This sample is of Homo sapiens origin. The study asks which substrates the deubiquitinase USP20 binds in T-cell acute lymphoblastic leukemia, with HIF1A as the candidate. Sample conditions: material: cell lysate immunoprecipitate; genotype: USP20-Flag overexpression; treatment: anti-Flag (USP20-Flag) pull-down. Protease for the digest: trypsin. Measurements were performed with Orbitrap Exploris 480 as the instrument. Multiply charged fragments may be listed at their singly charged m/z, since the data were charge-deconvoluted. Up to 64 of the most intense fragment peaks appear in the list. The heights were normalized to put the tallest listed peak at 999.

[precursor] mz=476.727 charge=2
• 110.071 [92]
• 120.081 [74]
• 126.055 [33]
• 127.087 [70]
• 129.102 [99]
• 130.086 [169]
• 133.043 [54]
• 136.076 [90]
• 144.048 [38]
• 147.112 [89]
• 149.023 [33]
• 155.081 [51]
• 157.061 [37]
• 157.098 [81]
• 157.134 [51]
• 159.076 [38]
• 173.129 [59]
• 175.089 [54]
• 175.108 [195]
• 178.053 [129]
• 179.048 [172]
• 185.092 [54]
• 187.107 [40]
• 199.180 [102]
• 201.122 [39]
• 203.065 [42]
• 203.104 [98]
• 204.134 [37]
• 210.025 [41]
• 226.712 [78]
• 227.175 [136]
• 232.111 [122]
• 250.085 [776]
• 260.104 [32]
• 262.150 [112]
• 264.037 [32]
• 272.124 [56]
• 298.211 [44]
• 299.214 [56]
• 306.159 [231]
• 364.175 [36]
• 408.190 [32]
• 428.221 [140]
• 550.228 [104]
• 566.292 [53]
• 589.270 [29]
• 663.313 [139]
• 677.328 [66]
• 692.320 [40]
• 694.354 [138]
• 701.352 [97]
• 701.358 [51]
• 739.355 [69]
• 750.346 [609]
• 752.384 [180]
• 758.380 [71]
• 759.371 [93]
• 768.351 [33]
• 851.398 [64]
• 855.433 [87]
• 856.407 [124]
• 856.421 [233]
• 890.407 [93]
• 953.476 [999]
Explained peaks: 306.159 is y2, 550.228 is y4, 663.313 is y5, 750.346 is y6, 851.398 is y7, 203.104 is b2, 185.092 is b2-H2O, 272.124 is b3-H2O, 175.108 is a2
Sequence: TTSLEDMR
Posterior probability: 90%
Modifications: none
Formula: C37H65N11O16S
Monoisotopic mass: 951.4331 Da
Matched intensity: 21%
Cleavages seen: 5 of 7
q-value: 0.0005
Protein match: C-1-tetrahydrofolate synthase, cytoplasmic (MTHFD1, P11586)
Protein positions: 576-583
Protein's organism: Homo sapiens
Precursor neutral mass: 951.439 Da